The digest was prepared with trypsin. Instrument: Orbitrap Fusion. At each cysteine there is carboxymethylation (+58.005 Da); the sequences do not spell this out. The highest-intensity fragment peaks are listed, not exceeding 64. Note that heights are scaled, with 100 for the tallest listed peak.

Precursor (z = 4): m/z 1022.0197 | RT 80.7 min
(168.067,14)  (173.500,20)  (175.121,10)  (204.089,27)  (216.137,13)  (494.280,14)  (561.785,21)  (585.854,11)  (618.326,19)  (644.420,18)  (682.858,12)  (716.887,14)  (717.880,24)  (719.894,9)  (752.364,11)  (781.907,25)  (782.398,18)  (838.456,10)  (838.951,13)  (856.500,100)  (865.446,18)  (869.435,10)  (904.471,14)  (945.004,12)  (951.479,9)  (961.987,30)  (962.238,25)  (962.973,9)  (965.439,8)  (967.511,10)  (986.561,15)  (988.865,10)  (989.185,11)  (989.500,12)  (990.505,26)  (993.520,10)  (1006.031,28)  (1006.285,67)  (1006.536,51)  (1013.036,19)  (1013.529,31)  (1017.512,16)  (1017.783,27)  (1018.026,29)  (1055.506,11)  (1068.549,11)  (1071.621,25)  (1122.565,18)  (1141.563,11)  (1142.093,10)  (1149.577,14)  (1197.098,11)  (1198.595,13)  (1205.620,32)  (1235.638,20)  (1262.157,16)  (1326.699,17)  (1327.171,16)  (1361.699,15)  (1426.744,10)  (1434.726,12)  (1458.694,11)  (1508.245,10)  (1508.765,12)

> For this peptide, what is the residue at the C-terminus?
Arginine, symbol R.

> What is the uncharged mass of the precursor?
It comes to 4084.050 Da, via (m/z − 1.00728) × 4.

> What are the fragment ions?
y1 at 175.121, int SK at 216.137, b4 at 494.280, b9^2+ at 561.785, y11^2+ at 585.854, b10^2+ at 618.326, y6 at 644.420, y13^2+ at 716.887, b12^2+ at 717.880, b6 at 752.364, b13^2+ at 781.907, b14^2+ at 838.456, b14^2+ iso1 at 838.951, y8 at 856.500, b7 at 865.446, b8 at 993.520, precursor-CH4SO^4+ at 1006.031, precursor-CH4SO^4+ iso1 at 1006.285, precursor-CH4SO^4+ iso2 at 1006.536, y18^2+ at 1013.036, y18^2+ iso1 at 1013.529, precursor-H2O^4+ at 1017.512, precursor-NH3^4+ at 1017.783, precursor-NH3^4+ iso1 at 1018.026, y19-NH3^2+ at 1068.549, y10 at 1071.621, b9 at 1122.565, y20^2+ at 1141.563, y21-NH3^2+ at 1197.098, y21^2+ at 1205.620, b10 at 1235.638, y22^2+ at 1262.157, b22^2+ at 1327.171, y24^2+ at 1361.699, b12 at 1434.726

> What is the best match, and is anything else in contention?
KLHDEEIQELQAQIQEQHVQIDM[Oxidation]DVSKPDLTAALR [confident, 99%]

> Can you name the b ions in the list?
b4, b6, b7, b8, b9, b10, b12, b13, b14 and b22.

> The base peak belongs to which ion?
The annotation at m/z 856.500 is y8, which stands for the last 8 residues (PDLTAALR), charge 1+.

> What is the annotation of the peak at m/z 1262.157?
The ion observed at m/z 1262.157 is y22^2+. It represents the last 22 residues (IQEQHVQIDMDVSKPDLTAALR), charge 2+.

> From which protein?
Vimentin (VIM, P02543), residues 236 to 270 (other genes whose proteins hold it: 7).